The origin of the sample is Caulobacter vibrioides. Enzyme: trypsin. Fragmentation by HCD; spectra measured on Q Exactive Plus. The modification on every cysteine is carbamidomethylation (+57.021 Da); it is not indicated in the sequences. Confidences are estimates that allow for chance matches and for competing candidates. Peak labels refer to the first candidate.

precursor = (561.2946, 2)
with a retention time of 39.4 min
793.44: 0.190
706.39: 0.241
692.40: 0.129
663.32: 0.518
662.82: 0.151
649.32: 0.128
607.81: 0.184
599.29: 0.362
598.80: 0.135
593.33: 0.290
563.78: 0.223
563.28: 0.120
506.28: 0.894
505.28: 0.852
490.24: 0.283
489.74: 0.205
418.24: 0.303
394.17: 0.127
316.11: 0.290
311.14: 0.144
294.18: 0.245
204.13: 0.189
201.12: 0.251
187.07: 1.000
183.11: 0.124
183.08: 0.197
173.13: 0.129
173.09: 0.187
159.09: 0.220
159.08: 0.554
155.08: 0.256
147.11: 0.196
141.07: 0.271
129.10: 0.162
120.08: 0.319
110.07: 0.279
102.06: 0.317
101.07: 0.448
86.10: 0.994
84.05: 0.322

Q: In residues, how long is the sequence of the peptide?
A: The peptide is 10 residues long.

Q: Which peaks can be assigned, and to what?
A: 147.11 y1 +K, 294.18 y2 +F, 593.33 y5 +ADI, 692.40 y6 +V, 793.44 y7 +T, 129.10 y1-18, 183.08 b2-18, 311.14 b3-18, 102.06 a1, 173.09 a2, 84.05 immonium E-18, 86.10 immonium L/I, 101.07 immonium Q, 120.08 immonium F

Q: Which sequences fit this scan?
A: EAQTVADIFK [99%]

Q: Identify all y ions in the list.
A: y1, y2, y5, y6 and y7.